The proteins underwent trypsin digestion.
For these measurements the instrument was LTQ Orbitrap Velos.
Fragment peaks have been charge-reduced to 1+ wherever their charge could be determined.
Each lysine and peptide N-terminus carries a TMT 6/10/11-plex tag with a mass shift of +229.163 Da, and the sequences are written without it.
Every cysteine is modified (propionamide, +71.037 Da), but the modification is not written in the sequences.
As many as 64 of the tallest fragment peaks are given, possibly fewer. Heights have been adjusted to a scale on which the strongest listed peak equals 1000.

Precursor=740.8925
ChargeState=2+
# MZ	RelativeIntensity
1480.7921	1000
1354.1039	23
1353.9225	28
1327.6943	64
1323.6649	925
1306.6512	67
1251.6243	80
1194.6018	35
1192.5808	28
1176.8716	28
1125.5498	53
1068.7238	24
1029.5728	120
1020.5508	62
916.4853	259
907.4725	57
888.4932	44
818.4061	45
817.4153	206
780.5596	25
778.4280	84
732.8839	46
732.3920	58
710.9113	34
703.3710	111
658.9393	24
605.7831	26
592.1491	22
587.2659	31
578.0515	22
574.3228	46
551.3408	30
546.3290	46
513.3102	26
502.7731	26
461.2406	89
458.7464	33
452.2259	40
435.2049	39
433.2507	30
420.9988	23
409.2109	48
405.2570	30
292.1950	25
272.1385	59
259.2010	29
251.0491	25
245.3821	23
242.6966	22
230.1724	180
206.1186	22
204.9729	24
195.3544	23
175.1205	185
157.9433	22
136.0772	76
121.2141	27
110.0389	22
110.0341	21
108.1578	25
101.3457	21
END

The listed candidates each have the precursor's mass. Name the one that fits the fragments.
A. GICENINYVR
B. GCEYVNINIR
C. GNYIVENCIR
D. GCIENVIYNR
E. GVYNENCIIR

Final answer: D, GCIENVIYNR. b and y ion matches: 8 for A, 5 for B, 3 for C, 12 for D and 4 for E.

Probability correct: 99%
Interpreted peaks: 1480.79: precursor, 916.49: b6, 817.42: b5, 175.12: y1, 230.17: cleaved tag, 1029.57: b7, 703.37: b4, 461.24: b2, 778.43: y6, 136.08: immonium Y, 1020.55: y8, 272.14: y2-NH3, 732.39: precursor-NH3²⁺, 907.47: y7, 546.33: a3, 574.32: b3, 888.49: a6, 452.23: y3, 435.20: y3-NH3, 1194.60: y9, 433.25: a2, 259.20: a1